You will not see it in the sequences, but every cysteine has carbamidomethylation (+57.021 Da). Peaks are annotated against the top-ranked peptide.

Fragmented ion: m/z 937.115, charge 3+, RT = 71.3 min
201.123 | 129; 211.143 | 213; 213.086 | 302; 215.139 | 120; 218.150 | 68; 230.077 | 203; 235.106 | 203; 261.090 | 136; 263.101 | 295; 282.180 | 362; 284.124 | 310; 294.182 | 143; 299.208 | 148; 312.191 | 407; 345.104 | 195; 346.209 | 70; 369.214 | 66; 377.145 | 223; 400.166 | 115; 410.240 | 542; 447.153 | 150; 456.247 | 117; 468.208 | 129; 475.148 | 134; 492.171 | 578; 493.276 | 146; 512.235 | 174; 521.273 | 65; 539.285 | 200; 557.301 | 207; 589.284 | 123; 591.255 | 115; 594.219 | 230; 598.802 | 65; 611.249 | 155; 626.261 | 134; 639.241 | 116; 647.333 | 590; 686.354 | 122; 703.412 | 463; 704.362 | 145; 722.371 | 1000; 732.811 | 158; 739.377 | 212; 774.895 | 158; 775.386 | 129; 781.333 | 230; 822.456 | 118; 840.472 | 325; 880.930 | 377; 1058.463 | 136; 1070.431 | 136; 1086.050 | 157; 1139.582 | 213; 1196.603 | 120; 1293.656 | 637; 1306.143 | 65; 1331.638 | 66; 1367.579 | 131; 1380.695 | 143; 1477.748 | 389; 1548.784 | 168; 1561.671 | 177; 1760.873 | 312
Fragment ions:
  218.150 y2
  346.209 y3
  493.276 y4
  703.412 y6
  840.472 y7
  1139.582 y10
  1196.603 y11
  598.802 y11 2+
  1293.656 y12
  647.333 y12 2+
  1380.695 y13
  1477.748 y14
  739.377 y14 2+
  1548.784 y15
  774.895 y15 2+
  1760.873 y17
  880.930 y17 2+
  263.101 b2
  377.145 b3
  492.171 b4
  639.241 b5
  201.123 y2-NH3
  475.148 b4-NH3
  235.106 a2
  611.249 a5
  211.143 int. PL
  213.086 int. PD
  230.077 int. DN
  282.180 int. PAL
  284.124 int. PDA
  345.104 int. DND
  410.240 int. PALQ
  468.208 int. PDAPS
  591.255 int. PGPSDH
Top candidate: FDNDFPALQPDAPSPGPSDHPLFQAK isolated at M+1
Certainty: 85%
Not ruled out: another sequence or form (confidence 15%)
Formula: C128H182N32O40 | Intensity explained: 62% | Bonds covered: 16 of 25 | Protein's organism: Homo sapiens | Observed mass: 2808.323 Da (M+1 peak)

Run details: Species of origin: Homo sapiens. Conditions of this sample: clinical group: rheumatoid arthritis; material: CD4+ T cells; method: LC-MS/MS Q Exactive. Dissociation method: HCD.